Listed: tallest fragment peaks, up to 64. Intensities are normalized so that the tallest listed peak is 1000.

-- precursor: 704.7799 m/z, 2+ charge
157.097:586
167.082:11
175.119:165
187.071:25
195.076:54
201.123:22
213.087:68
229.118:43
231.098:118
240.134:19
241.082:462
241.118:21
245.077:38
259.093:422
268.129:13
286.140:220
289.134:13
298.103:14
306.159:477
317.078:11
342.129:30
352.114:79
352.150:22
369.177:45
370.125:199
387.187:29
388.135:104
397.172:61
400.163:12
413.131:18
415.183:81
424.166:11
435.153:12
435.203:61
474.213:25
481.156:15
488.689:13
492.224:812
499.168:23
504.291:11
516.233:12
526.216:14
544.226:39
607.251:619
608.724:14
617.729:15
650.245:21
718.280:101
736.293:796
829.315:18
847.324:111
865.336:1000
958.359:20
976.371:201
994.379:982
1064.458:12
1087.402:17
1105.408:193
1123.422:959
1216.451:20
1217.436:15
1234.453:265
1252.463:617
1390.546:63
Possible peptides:
  GVEEEEEDGEMR (near certain)
PTMs: none | Formula: C54H85N15O27S | Precursor mass error: -0.5 ppm | Explained intensity: 94% | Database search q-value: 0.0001 | Species: Mus musculus | Measured neutral mass: 1407.545 Da
Fragment assignments: b2 157.097; y1 175.119; int(GE) 187.071; int(VE-28) 201.123; int(VE) 229.118; int(EE-28) 231.098; int(EE-18) 241.082; int(ED) 245.077; int(EE) 259.093; b3-18 268.129; b3 286.140; y2-17 289.134; y2 306.159; int(EEE-18) 370.125; a4 387.187; int(EEE) 388.135; b4-18 397.172; b4 415.183; y7-18^2+ 424.166; y3 435.203; y4-18 474.213; y8-18^2+ 488.689; y4 492.224; a5 516.233; b5-18 526.216; b5 544.226; y5 607.251; y10-18^2+ 617.729; y6-18 718.280; y6 736.293; y7-18 847.324; y7 865.336; y8-18 976.371; y8 994.379; y9-18 1105.408; y9 1123.422; b11 1234.453; y10 1252.463

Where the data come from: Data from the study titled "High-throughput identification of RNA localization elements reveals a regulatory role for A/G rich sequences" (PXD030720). Sample origin: Mus musculus. Desthiobiotinylated in vitro transcribed RNA probes on streptavidin beads incubated with differentiated CAD or N2a cell lysate; eluates TCA-precipitated, microwave-assisted trypsin digestion; nanoAcquity UPLC with Q Exactive, HCD; MaxQuant label-free. Sample conditions: material: RNA pull-down eluate from differentiated neuronal cell lysate; extract: desthiobiotinylated RNA affinity purification. Digestion enzyme: trypsin. The instrument was Q Exactive HF. These are deconvoluted peaks, so an ion of higher charge, the precursor included, can appear at its 1+ m/z.